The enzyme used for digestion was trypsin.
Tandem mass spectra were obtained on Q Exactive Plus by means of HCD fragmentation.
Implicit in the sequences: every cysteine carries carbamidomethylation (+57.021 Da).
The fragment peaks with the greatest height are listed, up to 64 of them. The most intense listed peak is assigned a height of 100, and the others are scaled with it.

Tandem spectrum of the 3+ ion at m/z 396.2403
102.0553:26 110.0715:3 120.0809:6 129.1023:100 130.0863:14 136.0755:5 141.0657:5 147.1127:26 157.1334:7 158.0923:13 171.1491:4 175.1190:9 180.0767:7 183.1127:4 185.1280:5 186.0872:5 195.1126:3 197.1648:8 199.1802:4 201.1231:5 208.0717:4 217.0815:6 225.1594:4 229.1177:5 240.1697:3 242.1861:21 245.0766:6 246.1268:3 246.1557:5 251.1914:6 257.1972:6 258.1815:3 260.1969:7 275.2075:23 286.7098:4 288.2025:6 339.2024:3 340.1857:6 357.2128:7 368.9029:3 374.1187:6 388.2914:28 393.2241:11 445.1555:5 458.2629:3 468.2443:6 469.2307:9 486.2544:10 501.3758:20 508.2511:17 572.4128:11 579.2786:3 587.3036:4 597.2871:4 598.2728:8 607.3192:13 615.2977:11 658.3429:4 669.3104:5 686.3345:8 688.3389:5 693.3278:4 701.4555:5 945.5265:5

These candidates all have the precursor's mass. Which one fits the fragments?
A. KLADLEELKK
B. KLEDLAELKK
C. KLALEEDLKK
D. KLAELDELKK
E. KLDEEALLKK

E

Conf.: high
Interpreted peaks:
147.1127  y1
275.2075  y2
388.2914  y3
501.3758  y4
251.1914  y4++
572.4128  y5
286.7098  y5++
701.4555  y6
945.5265  y8
242.1861  b2
357.2128  b3
486.2544  b4
615.2977  b5
686.3345  b6
129.1023  y1-H2O
130.0863  y1-NH3
257.1972  y2-H2O
258.1815  y2-NH3
225.1594  b2-NH3
339.2024  b3-H2O
340.1857  b3-NH3
468.2443  b4-H2O
469.2307  b4-NH3
597.2871  b5-H2O
598.2728  b5-NH3
669.3104  b6-NH3
458.2629  a4
587.3036  a5
658.3429  a6
157.1334  AL-CO internal
185.1280  AL internal
201.1231  LD-CO internal
217.0815  DE-CO internal
229.1177  LD internal
245.0766  DE internal
374.1187  DEE internal
445.1555  DEEA internal
102.0553  immonium E